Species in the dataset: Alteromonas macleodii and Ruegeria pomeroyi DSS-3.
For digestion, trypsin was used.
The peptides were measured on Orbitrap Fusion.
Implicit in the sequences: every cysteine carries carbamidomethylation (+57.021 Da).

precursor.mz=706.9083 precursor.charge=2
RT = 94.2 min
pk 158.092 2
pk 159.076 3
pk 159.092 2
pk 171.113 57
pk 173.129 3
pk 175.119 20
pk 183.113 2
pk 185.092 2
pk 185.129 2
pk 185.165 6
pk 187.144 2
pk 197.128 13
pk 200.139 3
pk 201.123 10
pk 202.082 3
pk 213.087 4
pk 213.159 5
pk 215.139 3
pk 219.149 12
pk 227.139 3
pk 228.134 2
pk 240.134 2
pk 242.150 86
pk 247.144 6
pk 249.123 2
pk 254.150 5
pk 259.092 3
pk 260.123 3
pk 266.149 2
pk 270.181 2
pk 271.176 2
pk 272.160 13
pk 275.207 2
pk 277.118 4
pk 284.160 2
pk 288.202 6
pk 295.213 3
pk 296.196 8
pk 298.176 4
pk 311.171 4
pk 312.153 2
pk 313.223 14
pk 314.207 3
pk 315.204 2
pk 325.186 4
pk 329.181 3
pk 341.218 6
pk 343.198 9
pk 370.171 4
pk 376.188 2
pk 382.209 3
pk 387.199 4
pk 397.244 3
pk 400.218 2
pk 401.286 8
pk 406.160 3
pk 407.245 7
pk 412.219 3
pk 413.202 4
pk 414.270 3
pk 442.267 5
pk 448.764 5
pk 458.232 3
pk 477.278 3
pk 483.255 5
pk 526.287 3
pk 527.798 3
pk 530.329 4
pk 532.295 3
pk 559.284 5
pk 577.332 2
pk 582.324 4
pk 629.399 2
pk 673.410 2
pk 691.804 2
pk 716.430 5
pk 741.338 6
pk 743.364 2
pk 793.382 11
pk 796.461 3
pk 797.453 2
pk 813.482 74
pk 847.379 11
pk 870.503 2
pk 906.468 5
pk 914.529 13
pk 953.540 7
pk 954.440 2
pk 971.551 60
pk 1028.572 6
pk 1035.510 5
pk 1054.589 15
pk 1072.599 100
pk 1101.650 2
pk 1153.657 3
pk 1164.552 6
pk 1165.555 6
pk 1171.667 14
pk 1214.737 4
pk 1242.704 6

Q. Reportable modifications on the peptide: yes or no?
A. None.

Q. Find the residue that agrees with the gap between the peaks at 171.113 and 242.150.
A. The gap amounts to 71.037; the matching residue is alanine (A) at residue mass 71.037.

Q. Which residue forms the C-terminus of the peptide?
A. It is arginine (R).

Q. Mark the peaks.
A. 175.119 y1; 288.202 y2; 401.286 y3; 530.329 y4; 629.399 y5; 716.430 y6; 813.482 y7; 407.245 y7^2+; 914.529 y8; 971.551 y9; 1072.599 y10; 1171.667 y11; 1242.704 y12; 171.113 b2; 242.150 b3; 341.218 b4; 442.267 b5; 158.092 y1-NH3; 271.176 y2-NH3; 796.461 y7-NH3; 448.764 y8-H2O^2+; 953.540 y9-H2O; 477.278 y9-H2O^2+; 1054.589 y10-H2O; 527.798 y10-H2O^2+; 1153.657 y11-H2O; 577.332 y11-H2O^2+; 582.324 b7-H2O; 313.223 a4; 414.270 a5; 159.076 int(TG); 173.129 int(VT-CO); 183.113 int(VT-H2O); 185.092 int(PS); 185.129 int(LA); 201.123 int(VT); 254.150 int(AVT-H2O); 260.123 int(TGT); 266.149 int(PSV-H2O); 272.160 int(AVT); 284.160 int(PSV); 329.181 int(AVTG); 413.202 int(PSVE); 526.287 int(PSVEL)

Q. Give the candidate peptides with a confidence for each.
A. GLAVTGTPSVELLR
Chance of being right: 0.99
Lower-ranked matches: nothing close
Another precursor seems to contribute: VFEELSFTAPDR (2+), giving 247.144 b2; 376.188 b3; 387.199 y3; 458.232 y4; 559.284 y5; 793.382 y7; 906.468 y8; 1035.510 y9; 1164.552 y10